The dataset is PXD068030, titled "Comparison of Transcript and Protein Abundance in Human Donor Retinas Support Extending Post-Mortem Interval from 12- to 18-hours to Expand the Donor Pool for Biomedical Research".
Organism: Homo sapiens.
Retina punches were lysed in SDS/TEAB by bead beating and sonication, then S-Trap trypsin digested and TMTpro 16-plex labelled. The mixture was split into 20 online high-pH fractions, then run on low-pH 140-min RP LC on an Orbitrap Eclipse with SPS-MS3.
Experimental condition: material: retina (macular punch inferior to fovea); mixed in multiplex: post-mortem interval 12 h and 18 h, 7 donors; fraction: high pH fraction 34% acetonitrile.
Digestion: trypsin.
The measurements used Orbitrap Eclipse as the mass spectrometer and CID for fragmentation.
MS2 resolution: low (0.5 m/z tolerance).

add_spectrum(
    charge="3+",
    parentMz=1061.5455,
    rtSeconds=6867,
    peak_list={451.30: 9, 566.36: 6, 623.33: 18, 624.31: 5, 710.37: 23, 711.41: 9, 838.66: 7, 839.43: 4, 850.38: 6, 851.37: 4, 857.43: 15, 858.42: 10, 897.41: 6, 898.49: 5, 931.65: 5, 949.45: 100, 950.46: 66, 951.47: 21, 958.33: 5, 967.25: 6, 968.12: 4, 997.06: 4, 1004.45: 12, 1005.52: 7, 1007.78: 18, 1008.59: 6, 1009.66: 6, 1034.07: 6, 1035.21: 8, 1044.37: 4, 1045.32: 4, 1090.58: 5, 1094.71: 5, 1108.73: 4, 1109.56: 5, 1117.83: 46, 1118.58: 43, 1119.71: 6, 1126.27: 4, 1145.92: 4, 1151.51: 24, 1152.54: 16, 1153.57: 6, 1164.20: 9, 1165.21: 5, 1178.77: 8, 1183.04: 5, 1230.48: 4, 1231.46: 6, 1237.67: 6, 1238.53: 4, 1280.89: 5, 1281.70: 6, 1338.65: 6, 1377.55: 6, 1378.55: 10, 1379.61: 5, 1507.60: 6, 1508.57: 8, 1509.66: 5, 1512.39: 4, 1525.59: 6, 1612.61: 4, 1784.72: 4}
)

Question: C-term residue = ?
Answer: Lysine, symbol K.

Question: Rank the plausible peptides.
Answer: {"[TMTpro]-MDWLVPATC[Carbamidomethyl]EPIQSVFFFSGDK[TMTpro]": 0.99}

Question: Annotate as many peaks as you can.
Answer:
451.30  y(1)
566.36  y(2)
623.33  y(3)
624.31  y(3) iso1
710.37  y(4)
711.41  y(4) iso1
838.66  y(12)^2
850.38  b(4)
851.37  b(4) iso1
857.43  y(5)
858.42  y(5) iso1
949.45  b(5)
950.46  b(5) iso1
1004.45  y(6)
1005.52  y(6) iso1
1007.78  b(15)-H2O^2
1117.83  y(17)^2
1151.51  y(7)
1152.54  y(7) iso1
1378.55  b(9)
1379.61  b(9) iso1
1507.60  b(10)

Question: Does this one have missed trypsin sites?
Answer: There are none.

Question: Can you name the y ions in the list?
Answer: y1, y2, y3, y4, y5, y6, y7, y12 and y17.